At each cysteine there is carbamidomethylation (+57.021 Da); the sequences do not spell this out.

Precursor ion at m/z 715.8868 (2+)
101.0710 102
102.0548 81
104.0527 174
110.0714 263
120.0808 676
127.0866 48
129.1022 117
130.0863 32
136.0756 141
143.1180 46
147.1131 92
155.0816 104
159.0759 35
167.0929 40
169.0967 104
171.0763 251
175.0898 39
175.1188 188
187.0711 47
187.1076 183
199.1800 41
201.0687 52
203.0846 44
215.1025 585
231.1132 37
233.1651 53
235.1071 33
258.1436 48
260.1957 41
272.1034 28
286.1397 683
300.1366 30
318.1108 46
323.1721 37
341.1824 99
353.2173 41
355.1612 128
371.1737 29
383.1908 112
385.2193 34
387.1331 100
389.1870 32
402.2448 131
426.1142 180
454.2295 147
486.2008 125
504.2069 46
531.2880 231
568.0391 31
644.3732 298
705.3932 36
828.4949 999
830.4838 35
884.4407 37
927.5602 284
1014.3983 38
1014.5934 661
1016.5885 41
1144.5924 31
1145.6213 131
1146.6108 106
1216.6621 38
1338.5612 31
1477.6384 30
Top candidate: VDAMSVLALENLR
Match probability: 0.99
Other possibilities: none in contention
Elemental formula: C61H107N17O20S | Monoisotopic mass: 1429.7599 Da | Precursor mass error: -0.6 ppm | Backbone bonds with an ion: 9 of 12 | Protein: Flavin-dependent thymidylate synthase (thyX, A0A7K1NZK2) | Precursor neutral mass: 1429.759 Da | Stretches of unproven order: V1-D2, L7-A8, N11-L12
What each peak is: 102.05 imm E, 104.05 imm M, 159.08 DA-CO internal, 175.09 AM-CO internal, 175.12 y1, 187.07 DA internal, 187.11 a2, 203.08 AM internal, 215.10 b2, 258.14 a3, 286.14 b3, 318.11 DAM internal, 385.22 y3-NH3, 389.19 AMSV internal, 402.24 y3, 486.20 b5-H2O, 504.21 b5, 531.29 y4, 644.37 y5, 828.49 y7, 927.56 y8, 1014.59 y9, 1216.66 y11

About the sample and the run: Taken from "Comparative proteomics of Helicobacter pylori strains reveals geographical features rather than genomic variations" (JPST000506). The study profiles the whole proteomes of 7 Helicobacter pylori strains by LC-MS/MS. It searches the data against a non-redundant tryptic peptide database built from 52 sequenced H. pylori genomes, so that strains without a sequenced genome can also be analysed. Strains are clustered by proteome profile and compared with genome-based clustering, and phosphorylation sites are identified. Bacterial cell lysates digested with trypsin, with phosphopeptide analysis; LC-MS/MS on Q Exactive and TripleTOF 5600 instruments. Sample details: organism: Helicobacter pylori. Peptides were generated by digestion with trypsin.